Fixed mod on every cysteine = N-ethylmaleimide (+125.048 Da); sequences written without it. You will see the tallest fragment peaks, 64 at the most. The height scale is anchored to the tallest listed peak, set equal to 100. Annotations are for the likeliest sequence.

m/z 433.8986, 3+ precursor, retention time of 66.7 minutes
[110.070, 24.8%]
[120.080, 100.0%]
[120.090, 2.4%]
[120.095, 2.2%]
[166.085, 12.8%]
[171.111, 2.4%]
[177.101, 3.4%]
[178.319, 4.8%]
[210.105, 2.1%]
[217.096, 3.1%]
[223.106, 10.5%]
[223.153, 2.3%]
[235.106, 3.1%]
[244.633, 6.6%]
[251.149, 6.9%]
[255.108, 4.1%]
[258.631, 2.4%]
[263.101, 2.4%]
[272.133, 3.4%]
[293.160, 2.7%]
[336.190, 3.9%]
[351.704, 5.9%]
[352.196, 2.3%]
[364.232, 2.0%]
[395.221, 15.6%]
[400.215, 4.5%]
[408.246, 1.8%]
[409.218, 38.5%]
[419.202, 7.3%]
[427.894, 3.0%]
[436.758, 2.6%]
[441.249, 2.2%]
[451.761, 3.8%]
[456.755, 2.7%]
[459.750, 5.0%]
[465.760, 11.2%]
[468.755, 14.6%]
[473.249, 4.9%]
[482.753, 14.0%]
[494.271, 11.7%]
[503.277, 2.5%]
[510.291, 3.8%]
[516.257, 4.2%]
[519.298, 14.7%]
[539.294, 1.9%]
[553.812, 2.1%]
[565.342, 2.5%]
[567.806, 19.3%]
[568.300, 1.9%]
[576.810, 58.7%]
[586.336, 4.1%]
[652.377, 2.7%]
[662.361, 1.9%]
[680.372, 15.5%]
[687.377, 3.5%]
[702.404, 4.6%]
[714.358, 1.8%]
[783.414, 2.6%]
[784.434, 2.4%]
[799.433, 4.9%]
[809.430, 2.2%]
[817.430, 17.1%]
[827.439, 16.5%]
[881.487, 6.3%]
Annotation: 166.085 y1 | 223.106 y2 | 336.190 y3 | 473.249 y4 | 586.336 y5 | 687.377 y6 | 784.434 y7 | 881.487 y8 | 441.249 y8^2+ | 519.298 y9^2+ | 576.810 y10^2+ | 263.101 b2 | 419.202 b3 | 210.105 b3^2+ | 516.257 b4 | 258.631 b4^2+ | 714.358 b6 | 827.439 b7 | 482.753 b8^2+ | 539.294 b9^2+ | 567.806 b10^2+ | 510.291 y9-H2O^2+ | 568.300 y10-NH3^2+ | 809.430 b7-H2O | 235.106 a2 | 427.894 parent-H2O^3+ | 171.111 internal IG | 223.153 internal LH-CO | 251.149 internal LH | 272.133 internal DR | 352.196 internal TLH | 364.232 internal LHI | 110.070 H immonium | 120.080 F immonium
Top hit: FDRPPTLHIGF
Certainty: 99%
Modifications: none; Elemental formula: C62H90N16O15; Backbone bonds with an ion: 10 of 10; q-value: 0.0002; Specificity: one end was not made by the enzyme

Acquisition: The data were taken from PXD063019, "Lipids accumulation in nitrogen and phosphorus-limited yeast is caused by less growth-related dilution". The study's record names Yarrowia lipolytica and Rhodotorula toruloides. Sample details: strain: IFO0880; material: cells; method: label-free data-dependent acquisition, Orbitrap Fusion Lumos. Protease: trypsin. The data were collected using HCD fragmentation.